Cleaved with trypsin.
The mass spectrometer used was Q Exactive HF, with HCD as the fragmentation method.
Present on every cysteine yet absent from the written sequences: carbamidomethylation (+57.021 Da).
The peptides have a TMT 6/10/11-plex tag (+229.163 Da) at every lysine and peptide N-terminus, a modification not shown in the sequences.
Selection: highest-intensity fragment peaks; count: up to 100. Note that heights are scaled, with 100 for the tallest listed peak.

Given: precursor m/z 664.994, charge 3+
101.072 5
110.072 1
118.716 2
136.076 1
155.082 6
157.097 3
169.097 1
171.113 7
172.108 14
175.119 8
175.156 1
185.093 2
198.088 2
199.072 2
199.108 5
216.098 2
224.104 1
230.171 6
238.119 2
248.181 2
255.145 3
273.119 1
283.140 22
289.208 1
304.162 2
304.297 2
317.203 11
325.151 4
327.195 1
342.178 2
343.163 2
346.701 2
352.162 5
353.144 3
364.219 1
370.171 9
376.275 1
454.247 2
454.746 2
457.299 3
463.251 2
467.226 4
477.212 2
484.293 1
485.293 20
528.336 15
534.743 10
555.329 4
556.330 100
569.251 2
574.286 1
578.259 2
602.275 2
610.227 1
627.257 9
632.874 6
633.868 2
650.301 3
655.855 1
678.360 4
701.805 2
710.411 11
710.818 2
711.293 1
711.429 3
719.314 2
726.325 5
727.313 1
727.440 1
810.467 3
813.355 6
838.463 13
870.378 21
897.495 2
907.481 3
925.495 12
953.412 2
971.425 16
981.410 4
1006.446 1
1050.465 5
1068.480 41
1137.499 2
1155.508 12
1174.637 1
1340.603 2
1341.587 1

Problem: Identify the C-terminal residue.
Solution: R, that is, arginine.

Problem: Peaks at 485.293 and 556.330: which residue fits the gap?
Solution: Measured gap 71.037 versus residue mass 71.037: a match to alanine (A).

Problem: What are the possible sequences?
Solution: SPAAPGQSPTGSVCYER (99%)

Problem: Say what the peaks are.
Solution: b(4) 556.33; y(9) 1068.48; internal-PGQ 283.14; y(7) 870.38; b(3) 485.29; y(8) 971.43; a(4) 528.34; b(7) 838.46; b(8) 925.50; y(10) 1155.51; b(1) 317.20; b(6) 710.41; y(9) 2+ 534.74; internal-PGQS 370.17; y(4) 627.26; y(1) 175.12; internal-PT-CO 171.11; internal-PG 155.08; y(6) 813.36; whole tag 230.17; y(5) 726.33; imm(Q) 101.07; y(9)-H2O 1050.47; internal-PT 199.11; y(3) 467.23; a(7) 810.47; a(3) 457.30; internal-SP-CO 157.10; b(8)-H2O 907.48; internal-QS 216.10; y(10)-H2O 1137.50; y(10)-H2O 2+ 569.25; y(12) 1340.60; a(8) 897.50; y(8)-H2O 953.41; y(2) 304.16; y(13)-NH3 2+ 710.82; internal-SP 185.09; y(10) 2+ 578.26; internal-QS-H2O 198.09; y(8)-H2O 2+ 477.21; internal-SPTG 343.16; y(4)-NH3 610.23; internal-GQS 273.12; a(1) 289.21; internal-PA 169.10; imm(Y) 136.08

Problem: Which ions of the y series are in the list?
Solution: y1, y2, y3, y4, y5, y6, y7, y8, y9, y10 and y12.